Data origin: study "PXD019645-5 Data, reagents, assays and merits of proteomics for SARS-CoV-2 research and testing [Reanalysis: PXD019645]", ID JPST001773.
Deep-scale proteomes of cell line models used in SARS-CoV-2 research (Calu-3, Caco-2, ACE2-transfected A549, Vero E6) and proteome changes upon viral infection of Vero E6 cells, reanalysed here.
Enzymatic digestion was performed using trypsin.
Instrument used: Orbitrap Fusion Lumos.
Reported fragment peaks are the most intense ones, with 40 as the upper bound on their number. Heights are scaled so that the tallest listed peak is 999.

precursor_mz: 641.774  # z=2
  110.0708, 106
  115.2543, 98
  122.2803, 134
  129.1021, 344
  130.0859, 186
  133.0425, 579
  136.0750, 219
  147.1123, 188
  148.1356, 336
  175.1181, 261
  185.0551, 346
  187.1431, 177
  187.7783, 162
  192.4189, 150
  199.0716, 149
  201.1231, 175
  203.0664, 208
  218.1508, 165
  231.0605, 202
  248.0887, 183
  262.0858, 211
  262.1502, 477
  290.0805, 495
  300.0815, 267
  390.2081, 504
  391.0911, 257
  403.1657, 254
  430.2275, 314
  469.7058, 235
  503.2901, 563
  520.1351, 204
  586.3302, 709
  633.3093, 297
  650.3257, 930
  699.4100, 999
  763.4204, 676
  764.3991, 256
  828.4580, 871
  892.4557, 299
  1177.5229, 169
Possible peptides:
  DDC[Carbamidomethyl]ELM[Oxidation]LQSR, near certain
Molecular formula: C49H83N15O21S2
Matched intensity: 62%
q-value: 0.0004
Precursor neutral mass: 1281.533 Da
Annotation:
133.0425: immonium C(cam)
175.1181: y1
203.0664: a2
231.0605: b2
262.1502: y2
390.2081: y3
391.0911: b3
403.1657: int(C[Carbamidomethyl]EL)
503.2901: y4
520.1351: b4
586.3302: y5-CH4SO
633.3093: y5-NH3
650.3257: y5
699.4100: y6-CH4SO
763.4204: y6
828.4580: y7-CH4SO
892.4557: y7